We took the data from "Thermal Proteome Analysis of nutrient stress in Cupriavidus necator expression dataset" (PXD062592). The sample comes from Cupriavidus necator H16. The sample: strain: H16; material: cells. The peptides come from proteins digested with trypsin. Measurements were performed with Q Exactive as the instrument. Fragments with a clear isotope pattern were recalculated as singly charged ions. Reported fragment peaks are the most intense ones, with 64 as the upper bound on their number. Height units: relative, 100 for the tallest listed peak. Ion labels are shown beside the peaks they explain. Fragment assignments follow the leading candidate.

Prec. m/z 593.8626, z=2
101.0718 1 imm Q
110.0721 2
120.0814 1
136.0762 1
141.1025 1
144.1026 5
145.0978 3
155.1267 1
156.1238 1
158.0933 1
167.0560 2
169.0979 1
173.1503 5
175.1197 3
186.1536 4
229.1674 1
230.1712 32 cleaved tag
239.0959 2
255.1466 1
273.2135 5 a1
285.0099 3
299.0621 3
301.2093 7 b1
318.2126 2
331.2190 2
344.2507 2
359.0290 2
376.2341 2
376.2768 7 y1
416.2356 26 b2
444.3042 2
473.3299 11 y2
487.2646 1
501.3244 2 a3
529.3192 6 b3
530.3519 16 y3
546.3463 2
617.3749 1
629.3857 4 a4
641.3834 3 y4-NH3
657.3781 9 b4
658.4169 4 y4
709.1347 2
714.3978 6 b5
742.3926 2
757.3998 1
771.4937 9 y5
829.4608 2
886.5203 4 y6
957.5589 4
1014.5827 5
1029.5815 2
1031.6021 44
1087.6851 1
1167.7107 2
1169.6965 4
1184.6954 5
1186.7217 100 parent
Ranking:
  (+229.16)-ADLQGPK(+229.16) | 99%
Chemical formula: C47[13C]8H93N11[15N]2O15
Calculated monoisotopic mass: 1185.7123 Da
Backbone bonds with an ion: 6 of 6
Cleavage: one end was not made by the enzyme
Residues the ladder does not order: none